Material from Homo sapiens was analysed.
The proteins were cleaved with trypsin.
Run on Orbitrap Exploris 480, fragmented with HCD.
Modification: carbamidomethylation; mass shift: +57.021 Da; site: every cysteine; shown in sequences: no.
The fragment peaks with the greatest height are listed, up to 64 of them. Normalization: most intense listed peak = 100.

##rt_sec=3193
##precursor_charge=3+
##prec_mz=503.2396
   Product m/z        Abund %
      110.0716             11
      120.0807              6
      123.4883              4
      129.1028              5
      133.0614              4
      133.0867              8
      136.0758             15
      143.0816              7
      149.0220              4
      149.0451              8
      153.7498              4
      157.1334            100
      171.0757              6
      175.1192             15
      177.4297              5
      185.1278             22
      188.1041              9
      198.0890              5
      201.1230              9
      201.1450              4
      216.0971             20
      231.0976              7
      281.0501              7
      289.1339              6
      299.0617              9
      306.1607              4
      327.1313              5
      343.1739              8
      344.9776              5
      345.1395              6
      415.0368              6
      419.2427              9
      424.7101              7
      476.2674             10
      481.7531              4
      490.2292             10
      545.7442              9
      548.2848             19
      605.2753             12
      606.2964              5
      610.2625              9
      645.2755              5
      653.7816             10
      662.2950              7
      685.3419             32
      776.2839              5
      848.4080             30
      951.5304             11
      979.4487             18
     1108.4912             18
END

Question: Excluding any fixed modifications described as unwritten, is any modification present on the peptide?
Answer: Negative.

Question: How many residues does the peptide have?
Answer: It contains 12 residues.

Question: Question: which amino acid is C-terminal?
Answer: Arginine [R].

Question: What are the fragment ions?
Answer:
175.1192,y1 +R
306.1607,y2 +M
419.2427,y3 +I
548.2848,y4 +E
685.3419,y5 +H
343.1739,y5(2+)
848.4080,y6 +Y
424.7101,y6(2+)
979.4487,y7 +M
490.2292,y7(2+)
1108.4912,y8 +E
605.2753,y9(2+) +T
662.2950,y10(2+) +N
185.1278,b2 +AI
289.1339,y2-17
545.7442,y8-18(2+)
653.7816,y10-17(2+)
157.1334,a2
188.1041,internal-NT-28
198.0890,internal-NT-18
216.0971,internal-NT
231.0976,internal-TE
327.1313,internal-NTE-18
345.1395,internal-NTE
110.0716,immonium H
136.0758,immonium Y

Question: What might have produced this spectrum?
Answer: AINTEMYHEIMR
Match confidence: firm

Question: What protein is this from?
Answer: Enoyl-CoA delta isomerase 2 (ECI2, O75521), residues 163 to 174.

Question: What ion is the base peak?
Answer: The signal at m/z 157.1334 corresponds to a2, namely the first 2 residues (AI), charge 1+, minus CO.

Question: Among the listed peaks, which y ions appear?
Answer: y1, y2, y3, y4, y5, y6, y7, y8, y9 and y10.

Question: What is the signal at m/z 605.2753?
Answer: The peak at m/z 605.2753 is y9(2+): the last 9 residues (TEMYHEIMR), charge 2+.